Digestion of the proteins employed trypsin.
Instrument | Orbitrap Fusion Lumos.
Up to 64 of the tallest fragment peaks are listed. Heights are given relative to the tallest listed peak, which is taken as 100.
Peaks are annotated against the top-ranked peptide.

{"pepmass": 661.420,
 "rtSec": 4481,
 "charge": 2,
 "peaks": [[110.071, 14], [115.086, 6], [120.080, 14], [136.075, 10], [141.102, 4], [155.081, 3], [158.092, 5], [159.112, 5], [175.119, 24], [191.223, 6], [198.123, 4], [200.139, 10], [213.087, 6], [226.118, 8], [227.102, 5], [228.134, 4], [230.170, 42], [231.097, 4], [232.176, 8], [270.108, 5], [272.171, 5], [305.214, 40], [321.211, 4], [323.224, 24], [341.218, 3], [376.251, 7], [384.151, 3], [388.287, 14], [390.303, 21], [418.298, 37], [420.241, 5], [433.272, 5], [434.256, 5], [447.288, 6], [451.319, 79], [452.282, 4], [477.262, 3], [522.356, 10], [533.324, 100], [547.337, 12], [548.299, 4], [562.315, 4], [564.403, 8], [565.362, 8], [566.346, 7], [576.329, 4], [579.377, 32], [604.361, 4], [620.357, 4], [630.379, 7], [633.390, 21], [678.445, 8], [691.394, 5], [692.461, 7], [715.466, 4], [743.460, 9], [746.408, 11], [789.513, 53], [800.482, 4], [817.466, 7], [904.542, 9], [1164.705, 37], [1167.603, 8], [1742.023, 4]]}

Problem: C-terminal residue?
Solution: Lysine (K).

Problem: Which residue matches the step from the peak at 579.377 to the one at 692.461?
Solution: gap=113.084; residue=leucine or isoleucine (L/I); residue mass=113.084

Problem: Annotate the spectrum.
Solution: 451.319 -> y1, 522.356 -> y2, 579.377 -> y3, 692.461 -> y4, 789.513 -> y5, 904.542 -> y6, 418.298 -> b1, 533.324 -> b2, 630.379 -> b3, 743.460 -> b4, 800.482 -> b5, 390.303 -> a1, 715.466 -> a4, 213.087 -> internal DP, 305.214 -> tag ion

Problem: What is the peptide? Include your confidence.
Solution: [TMTpro]-LDPIGAK[TMTpro] (99%)

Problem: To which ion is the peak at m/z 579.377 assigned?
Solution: mz=579.377; ion=y3; description=the last 3 residues (GAK), charge 1+

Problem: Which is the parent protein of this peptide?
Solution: GrpE protein homolog 1, mitochondrial (Grpel1, Q99LP6), residues 163 to 169.

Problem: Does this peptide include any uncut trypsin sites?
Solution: Count: 0.

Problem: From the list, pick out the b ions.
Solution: b1, b2, b3, b4 and b5.